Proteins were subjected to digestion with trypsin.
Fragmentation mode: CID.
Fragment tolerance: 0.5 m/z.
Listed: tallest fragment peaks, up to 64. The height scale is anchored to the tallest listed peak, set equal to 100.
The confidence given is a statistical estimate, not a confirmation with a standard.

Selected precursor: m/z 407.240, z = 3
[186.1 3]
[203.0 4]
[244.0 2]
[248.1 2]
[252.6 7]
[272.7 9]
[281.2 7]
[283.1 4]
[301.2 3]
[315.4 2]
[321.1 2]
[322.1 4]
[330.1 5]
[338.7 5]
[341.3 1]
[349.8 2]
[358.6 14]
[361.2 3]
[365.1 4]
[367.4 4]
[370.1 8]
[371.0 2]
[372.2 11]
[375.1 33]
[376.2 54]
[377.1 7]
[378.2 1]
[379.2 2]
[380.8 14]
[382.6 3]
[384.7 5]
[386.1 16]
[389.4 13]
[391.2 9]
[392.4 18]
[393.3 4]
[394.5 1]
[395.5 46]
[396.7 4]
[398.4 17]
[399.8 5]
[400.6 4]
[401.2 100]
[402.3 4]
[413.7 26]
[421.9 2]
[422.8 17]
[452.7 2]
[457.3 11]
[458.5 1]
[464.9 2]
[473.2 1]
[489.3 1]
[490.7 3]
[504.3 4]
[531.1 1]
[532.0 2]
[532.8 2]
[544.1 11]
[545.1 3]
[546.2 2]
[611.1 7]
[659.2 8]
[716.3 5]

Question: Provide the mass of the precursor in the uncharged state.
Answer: A neutral mass of 1218.698 Da follows from (m/z − 1.00728) × 3.

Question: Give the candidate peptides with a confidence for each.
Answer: {"(+229.16)-NLSDGQK(+229.16)": "good, 95%"}

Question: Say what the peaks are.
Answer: 376.2 (y1), 504.3 (y2), 338.7 (y4++), 457.3 (b2), 544.1 (b3), 659.2 (b4), 716.3 (b5), 358.6 (b5++), 422.8 (b6++), 413.7 (b6-H2O++), 401.2 (prec-H2O+++), 377.1 (y1 isotope), 458.5 (b2 isotope), 545.1 (b3 isotope)

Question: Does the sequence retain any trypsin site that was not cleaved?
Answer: Count: 0.

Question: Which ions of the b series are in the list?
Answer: b2, b3, b4, b5 and b6.

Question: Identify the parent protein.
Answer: ATP-binding cassette sub-family F member 2 (Abcf2, Q99LE6), residues 521 to 527.